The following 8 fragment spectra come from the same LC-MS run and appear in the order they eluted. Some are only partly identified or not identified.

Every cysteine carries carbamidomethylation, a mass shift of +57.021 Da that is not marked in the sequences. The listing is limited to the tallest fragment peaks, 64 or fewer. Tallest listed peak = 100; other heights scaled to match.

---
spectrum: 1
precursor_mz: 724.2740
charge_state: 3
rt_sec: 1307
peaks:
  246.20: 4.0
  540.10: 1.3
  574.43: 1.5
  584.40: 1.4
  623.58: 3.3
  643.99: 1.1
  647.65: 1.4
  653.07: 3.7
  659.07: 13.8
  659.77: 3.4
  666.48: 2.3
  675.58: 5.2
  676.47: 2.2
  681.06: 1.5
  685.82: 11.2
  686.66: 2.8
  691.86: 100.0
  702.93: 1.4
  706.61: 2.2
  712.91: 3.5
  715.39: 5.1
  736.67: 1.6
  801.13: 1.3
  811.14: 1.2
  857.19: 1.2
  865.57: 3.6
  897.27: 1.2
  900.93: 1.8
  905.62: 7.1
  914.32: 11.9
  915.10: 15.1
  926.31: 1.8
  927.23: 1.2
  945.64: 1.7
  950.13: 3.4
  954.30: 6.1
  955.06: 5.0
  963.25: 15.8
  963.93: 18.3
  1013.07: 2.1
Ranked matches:
* SGKNS(+79.97)QEDS(+79.97)EDSEEKDVK (70%)
* SGKNS(+79.97)QEDSEDS(+79.97)EEKDVK (15%)
* S(+79.97)GKNSQEDS(+79.97)EDSEEKDVK (10%)
The doubt is over which residue is modified.
Species: Mus musculus
Observed mass: 2169.800 Da
Fragment annotation for the leading candidate: {"246.20": "y2", "623.58": "y10++", "950.13": "y15++", "712.91": "b12++", "963.25": "b16++", "1013.07": "b17++", "914.32": "b16-H3PO4++", "954.30": "b16-H2O++", "691.86": "p-H3PO4+++"}

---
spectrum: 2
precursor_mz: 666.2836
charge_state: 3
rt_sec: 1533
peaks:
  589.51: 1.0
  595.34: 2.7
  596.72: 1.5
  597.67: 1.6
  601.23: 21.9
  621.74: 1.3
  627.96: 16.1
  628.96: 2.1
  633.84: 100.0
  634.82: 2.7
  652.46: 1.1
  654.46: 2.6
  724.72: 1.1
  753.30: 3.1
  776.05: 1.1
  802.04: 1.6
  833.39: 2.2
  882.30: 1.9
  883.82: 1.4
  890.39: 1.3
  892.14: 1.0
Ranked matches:
* RGT(+79.97)GGS(+79.97)ESSKANGLTAESK (20%)
* RGTGGS(+79.97)ES(+79.97)SKANGLTAESK (15%)
* RGTGGSES(+79.97)S(+79.97)KANGLTAESK (15%)
* RGTGGS(+79.97)ESS(+79.97)KANGLTAESK (15%)
The doubt is over which residue is modified.
Observed mass: 1995.829 Da
Fragment annotation for the leading candidate: {"595.34": "y17+++", "833.39": "b17-H3PO4++", "633.84": "p-H3PO4+++"}

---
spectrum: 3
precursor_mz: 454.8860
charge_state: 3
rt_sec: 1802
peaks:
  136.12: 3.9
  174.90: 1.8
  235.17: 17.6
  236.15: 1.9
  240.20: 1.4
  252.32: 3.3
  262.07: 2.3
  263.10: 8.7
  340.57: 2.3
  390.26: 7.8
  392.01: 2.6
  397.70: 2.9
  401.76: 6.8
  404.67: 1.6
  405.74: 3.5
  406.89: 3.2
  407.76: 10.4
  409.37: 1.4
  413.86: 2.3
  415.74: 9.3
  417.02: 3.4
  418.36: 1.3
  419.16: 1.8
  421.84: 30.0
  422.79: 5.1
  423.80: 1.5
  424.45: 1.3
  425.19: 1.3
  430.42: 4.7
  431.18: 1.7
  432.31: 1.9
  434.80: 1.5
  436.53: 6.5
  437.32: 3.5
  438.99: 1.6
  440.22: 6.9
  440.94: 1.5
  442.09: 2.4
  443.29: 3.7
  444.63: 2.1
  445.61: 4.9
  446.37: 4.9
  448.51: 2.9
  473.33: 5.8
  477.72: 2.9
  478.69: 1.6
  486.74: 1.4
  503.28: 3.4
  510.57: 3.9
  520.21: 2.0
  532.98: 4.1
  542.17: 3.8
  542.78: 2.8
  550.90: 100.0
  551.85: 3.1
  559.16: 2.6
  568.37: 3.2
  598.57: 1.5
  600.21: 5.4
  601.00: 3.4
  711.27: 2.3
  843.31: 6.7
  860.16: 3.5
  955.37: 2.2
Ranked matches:
* YVKEPY(+79.97)IQSR (99%)
Calculated mass: 1361.6381 Da
Cleavages seen: 3 of 9
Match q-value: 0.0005
Species: Mus musculus
Observed mass: 1361.636 Da
Fragment annotation: {"262.07": "y2", "390.26": "y3", "550.90": "y8++", "263.10": "b2", "421.84": "b6-H2O++", "235.17": "a2"}

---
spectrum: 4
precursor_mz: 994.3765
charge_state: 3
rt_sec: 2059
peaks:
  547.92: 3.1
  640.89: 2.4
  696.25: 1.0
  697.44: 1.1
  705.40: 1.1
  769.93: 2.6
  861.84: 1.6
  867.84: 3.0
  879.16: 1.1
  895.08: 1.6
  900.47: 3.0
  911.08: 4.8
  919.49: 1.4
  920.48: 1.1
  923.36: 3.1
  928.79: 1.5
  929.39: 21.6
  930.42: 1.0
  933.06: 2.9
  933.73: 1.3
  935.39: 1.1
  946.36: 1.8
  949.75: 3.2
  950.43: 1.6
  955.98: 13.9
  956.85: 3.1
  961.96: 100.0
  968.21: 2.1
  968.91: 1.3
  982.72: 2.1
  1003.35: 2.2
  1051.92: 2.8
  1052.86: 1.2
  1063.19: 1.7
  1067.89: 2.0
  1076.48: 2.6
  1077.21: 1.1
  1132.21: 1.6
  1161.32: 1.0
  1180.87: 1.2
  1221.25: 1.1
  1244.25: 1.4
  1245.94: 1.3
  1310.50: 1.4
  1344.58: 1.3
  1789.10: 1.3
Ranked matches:
* IACEEEFS(+79.97)DS(+79.97)DEEGEGGRKNSSNFK (90%)
Calculated mass: 2980.1107 Da
Cleavages seen: 7 of 24
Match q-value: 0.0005
Species: Mus musculus
Observed mass: 2980.108 Da
Fragment annotation: {"547.92": "y10++", "640.89": "y12++", "769.93": "y14++", "911.08": "y16++", "968.21": "y17++", "1051.92": "y18++", "933.06": "y23+++", "1003.35": "y18-H3PO4++", "900.47": "y23-H3PO4+++", "961.96": "p-H3PO4+++"}

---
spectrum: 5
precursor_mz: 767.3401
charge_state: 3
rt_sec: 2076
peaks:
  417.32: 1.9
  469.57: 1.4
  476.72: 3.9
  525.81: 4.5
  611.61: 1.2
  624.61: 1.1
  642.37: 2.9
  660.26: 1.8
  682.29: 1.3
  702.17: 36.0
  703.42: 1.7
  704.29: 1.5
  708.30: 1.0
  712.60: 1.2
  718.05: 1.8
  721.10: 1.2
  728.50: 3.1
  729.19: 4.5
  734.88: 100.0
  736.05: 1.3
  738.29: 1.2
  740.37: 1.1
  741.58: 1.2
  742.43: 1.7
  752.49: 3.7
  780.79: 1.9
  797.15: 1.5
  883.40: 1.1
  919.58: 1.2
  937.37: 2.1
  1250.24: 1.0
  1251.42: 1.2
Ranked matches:
* S(+79.97)AASREDLAGPDIGAS(+79.97)PQGGRK (55%)
* SAAS(+79.97)REDLAGPDIGAS(+79.97)PQGGRK (35%)
The doubt is over which residue is modified.
Species: Mus musculus
Observed mass: 2298.998 Da
Fragment annotation for the leading candidate: {"642.37": "y6", "937.37": "y9", "525.81": "y10++", "752.49": "y15++", "476.72": "y10-H3PO4++", "702.17": "b14-H2O++ or b14-NH3++", "734.88": "p-H3PO4+++"}

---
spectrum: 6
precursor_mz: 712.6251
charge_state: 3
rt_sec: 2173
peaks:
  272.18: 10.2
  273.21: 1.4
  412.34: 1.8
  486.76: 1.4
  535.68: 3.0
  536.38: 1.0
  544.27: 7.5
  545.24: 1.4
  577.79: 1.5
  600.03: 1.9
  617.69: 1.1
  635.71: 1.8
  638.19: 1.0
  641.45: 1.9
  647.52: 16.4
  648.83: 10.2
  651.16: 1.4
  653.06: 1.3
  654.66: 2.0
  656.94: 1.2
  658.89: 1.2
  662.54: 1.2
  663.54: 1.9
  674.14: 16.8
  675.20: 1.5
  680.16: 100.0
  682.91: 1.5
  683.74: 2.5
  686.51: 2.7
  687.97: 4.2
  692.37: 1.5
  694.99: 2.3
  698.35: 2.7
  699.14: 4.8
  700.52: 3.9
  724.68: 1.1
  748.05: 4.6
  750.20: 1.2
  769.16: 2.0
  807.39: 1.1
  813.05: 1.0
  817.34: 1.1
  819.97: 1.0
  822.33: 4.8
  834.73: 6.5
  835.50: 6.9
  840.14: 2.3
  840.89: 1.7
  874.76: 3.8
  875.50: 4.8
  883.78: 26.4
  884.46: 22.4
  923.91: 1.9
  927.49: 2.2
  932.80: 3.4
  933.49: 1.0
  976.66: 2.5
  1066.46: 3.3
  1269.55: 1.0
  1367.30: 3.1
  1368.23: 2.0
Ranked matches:
* SSSRGS(+79.97)PTPEWDMKAS(+79.97)PR (25%)
* S(+79.97)SSRGSPTPEWDMKAS(+79.97)PR (25%)
* SS(+79.97)SRGSPTPEWDMKAS(+79.97)PR (25%)
* SSS(+79.97)RGSPTPEWDMKAS(+79.97)PR (20%)
The doubt is over which residue is modified.
Species: Mus musculus
Observed mass: 2134.853 Da
Fragment annotation for the leading candidate: {"272.18": "y2", "884.46": "y7", "535.68": "y8++", "748.05": "y12++", "683.74": "y17+++", "1066.46": "b10", "544.27": "b6-H3PO4", "1269.55": "b12-H3PO4", "883.78": "b16-H3PO4++", "680.16": "p-H3PO4+++", "545.24": "b6-H3PO4 13C"}

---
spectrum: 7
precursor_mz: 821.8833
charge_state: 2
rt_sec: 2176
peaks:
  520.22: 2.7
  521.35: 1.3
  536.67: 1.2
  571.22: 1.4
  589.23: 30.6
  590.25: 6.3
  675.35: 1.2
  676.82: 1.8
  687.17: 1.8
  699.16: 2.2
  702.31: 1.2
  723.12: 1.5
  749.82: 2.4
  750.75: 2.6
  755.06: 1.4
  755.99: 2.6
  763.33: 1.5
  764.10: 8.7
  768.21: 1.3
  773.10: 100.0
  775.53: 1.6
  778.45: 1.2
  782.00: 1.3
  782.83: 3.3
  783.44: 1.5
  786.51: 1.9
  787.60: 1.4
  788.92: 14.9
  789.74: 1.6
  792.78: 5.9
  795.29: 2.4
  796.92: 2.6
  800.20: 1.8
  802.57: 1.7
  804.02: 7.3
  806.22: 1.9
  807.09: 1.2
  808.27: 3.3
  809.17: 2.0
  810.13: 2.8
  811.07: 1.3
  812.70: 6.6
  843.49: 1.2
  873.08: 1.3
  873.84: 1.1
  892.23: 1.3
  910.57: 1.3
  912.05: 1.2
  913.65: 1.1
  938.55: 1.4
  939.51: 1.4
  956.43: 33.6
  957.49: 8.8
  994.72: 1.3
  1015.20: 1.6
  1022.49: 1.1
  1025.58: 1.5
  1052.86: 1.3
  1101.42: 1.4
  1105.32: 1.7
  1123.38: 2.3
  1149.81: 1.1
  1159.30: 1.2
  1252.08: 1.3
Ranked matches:
* RFSES(+79.97)PPSALQTSR (85%)
Calculated mass: 1641.7512 Da
Cleavages seen: 2 of 13
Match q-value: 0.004
Species: Mus musculus
Observed mass: 1641.752 Da
Fragment annotation: {"956.43": "y9", "1123.38": "y10", "520.22": "b4", "589.23": "b5-H3PO4", "773.10": "p-H3PO4++", "521.35": "b4 13C", "590.25": "b5-H3PO4 13C", "957.49": "y9 13C"}

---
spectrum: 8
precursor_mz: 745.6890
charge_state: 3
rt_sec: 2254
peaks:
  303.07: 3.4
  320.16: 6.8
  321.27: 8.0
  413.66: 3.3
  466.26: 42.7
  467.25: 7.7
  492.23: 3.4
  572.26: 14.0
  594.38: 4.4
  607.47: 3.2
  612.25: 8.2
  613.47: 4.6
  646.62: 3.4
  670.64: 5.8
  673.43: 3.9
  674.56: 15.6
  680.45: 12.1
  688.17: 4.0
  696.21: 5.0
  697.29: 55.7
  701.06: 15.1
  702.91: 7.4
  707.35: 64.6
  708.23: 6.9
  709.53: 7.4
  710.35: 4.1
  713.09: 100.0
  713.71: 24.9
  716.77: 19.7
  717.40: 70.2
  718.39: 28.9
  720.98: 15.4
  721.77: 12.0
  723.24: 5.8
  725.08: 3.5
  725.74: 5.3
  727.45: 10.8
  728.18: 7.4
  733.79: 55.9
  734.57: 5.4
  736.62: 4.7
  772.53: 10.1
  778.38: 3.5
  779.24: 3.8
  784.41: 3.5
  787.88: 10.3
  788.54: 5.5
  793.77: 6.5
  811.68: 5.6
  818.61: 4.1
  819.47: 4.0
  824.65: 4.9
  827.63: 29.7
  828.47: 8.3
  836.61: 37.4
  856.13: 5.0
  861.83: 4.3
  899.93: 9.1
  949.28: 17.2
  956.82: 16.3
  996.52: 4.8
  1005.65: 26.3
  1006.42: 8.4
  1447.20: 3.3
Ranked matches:
* KPLSVS(+79.97)PSTDGLRSPS(+79.97)PPPR (55%)
* KPLSVS(+79.97)PSTDGLRS(+79.97)PSPPPR (20%)
* KPLS(+79.97)VSPSTDGLRSPS(+79.97)PPPR (10%)
The doubt is over which residue is modified.
Observed mass: 2234.045 Da
Fragment annotation for the leading candidate: {"466.26": "y4", "572.26": "y10++", "680.45": "y12++", "772.53": "y14++", "949.28": "y17++", "1005.65": "y18++", "899.93": "y17-H3PO4++", "956.82": "y18-H3PO4++", "996.52": "y18-H2O++", "321.27": "b3-H2O", "594.38": "b6-H3PO4", "778.38": "b8-H3PO4", "701.06": "b13-H2O++", "836.61": "b16-H3PO4++", "713.09": "p-H3PO4+++", "467.25": "y4 13C"}

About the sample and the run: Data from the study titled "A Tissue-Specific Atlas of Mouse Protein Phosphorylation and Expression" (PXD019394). Sample origin: Mus musculus. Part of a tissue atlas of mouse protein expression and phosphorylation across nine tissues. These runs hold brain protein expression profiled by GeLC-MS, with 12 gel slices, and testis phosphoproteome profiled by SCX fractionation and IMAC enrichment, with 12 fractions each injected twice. The sample: run type: fraction series; material: testis; extract: phosphopeptides, SCX-IMAC enrichment; fraction: 10. The peptides result from digestion with trypsin. Run on LTQ Orbitrap, fragmented with CID. MS2 resolution: low (0.5 m/z tolerance).